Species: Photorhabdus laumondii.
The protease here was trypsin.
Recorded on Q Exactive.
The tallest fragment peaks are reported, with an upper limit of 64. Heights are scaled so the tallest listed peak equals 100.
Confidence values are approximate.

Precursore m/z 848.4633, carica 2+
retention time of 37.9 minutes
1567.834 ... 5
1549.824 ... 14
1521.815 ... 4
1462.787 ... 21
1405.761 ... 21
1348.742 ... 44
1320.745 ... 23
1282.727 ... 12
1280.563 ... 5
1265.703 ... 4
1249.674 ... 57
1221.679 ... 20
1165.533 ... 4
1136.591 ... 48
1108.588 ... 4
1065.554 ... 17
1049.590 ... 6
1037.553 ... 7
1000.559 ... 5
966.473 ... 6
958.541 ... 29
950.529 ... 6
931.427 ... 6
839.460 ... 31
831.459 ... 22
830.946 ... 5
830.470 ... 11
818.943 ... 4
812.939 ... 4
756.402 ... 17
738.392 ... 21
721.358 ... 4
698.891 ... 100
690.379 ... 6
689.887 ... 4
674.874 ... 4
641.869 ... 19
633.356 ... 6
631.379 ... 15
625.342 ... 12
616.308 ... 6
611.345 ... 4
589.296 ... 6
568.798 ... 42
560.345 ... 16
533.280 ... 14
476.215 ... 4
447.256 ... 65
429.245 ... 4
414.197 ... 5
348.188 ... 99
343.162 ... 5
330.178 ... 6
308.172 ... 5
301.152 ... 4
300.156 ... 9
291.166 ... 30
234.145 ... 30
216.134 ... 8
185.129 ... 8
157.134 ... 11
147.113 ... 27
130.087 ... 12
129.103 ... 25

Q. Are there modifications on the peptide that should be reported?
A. No modifications to list.

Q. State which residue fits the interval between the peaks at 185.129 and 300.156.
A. The peaks are 115.027 apart, matching aspartate (D) with residue mass 115.027.

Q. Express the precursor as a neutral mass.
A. M = (m/z − 1.00728) × 2 = 1694.912 Da.

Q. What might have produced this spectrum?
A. ALDNPARPMVAIVGGSK [very strong, 99%]

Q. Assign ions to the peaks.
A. {"129.103": "y(1)-H2O", "130.087": "y(1)-NH3", "147.113": "y(1)", "157.134": "a(2)", "185.129": "b(2)", "216.134": "y(2)-H2O", "234.145": "y(2)", "291.166": "y(3)", "300.156": "b(3)", "301.152": "internal VGGS", "330.178": "y(4)-H2O", "343.162": "internal LDN", "348.188": "y(4)", "414.197": "b(4)", "429.245": "y(5)-H2O", "447.256": "y(5)", "533.280": "b(10)++", "560.345": "y(6)", "568.798": "b(11)++", "625.342": "b(12)++", "631.379": "y(7)", "633.356": "y(13)-NH3++", "641.869": "y(13)++", "674.874": "b(13)++", "689.887": "y(14)-H2O++", "690.379": "y(14)-NH3++", "698.891": "y(14)++", "721.358": "b(7)-NH3", "738.392": "b(7)", "756.402": "y(15)++", "812.939": "y(16)++", "839.460": "parent-H2O++", "958.541": "y(10)", "1037.553": "a(10)", "1065.554": "b(10)", "1108.588": "a(11)", "1136.591": "b(11)", "1221.679": "a(12)", "1249.674": "b(12)", "1265.703": "y(13)-NH3", "1282.727": "y(13)", "1320.745": "a(13)", "1348.742": "b(13)", "1405.761": "b(14)", "1462.787": "b(15)", "1521.815": "a(16)", "1549.824": "b(16)"}

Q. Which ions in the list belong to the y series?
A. y1, y2, y3, y4, y5, y6, y7, y10, y13, y14, y15 and y16.

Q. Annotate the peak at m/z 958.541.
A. The peak at m/z 958.541 is y(10): the last 10 residues (PMVAIVGGSK), charge 1+.

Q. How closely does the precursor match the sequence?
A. The mass error is -1.0 ppm, as the calculated m/z is 848.4642.

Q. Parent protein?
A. Phosphoglycerate kinase (pgk, Q7N7Z5), residues 177 to 193.